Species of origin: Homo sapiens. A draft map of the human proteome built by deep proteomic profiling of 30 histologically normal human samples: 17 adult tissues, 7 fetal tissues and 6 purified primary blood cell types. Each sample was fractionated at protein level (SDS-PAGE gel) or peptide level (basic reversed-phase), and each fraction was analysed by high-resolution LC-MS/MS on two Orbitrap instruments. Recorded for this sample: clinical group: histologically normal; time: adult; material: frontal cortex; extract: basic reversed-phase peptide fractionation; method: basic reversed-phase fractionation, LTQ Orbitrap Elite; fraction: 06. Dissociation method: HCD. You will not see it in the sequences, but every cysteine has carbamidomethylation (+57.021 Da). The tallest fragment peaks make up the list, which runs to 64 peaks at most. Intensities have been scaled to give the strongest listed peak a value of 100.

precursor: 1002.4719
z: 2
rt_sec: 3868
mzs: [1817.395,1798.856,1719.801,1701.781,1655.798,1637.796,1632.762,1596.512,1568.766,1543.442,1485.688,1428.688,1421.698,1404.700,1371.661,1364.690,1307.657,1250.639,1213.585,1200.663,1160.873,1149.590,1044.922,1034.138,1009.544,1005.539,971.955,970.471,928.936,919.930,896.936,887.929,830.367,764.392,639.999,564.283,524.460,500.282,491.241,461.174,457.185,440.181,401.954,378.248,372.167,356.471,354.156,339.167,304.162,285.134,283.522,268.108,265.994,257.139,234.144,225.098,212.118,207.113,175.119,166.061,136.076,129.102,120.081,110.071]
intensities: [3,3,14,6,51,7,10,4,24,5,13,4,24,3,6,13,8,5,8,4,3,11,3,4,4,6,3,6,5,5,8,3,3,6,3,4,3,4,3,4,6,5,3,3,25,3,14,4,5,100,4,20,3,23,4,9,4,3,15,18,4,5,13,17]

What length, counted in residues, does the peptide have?
19 amino acid residues.

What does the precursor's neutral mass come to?
2002.929 Da, i.e. (m/z − 1.00728) × 2.

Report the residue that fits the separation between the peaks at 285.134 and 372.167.
Measured gap 87.033 versus residue mass 87.032: a match to serine (S).

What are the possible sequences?
FHSFGGGTGSGFTSLLM[Oxidation]ER (0.99)

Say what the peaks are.
110.071 (imm. H); 120.081 (imm. F); 175.119 (y1); 225.098 (int(HS)); 257.139 (a2); 285.134 (b2); 304.162 (y2); 354.156 (b3-H2O); 372.167 (b3); 500.282 (y4-CH4SO); 564.283 (y4); 764.392 (y6); 830.367 (b9-H2O); 896.936 (y18-CH4SO^2+); 919.930 (y18-H2O^2+); 928.936 (y18^2+); 970.471 (precursor-CH4SO^2+); 1005.539 (y9-CH4SO); 1149.590 (y11-CH4SO); 1213.585 (y11); 1250.639 (y12-CH4SO); 1307.657 (y13-CH4SO); 1371.661 (y13); 1421.698 (y15-CH4SO); 1428.688 (y14); 1485.688 (y15); 1568.766 (y16-CH4SO); 1632.762 (y16); 1655.798 (y17-CH4SO); 1701.781 (y17-H2O); 1719.801 (y17)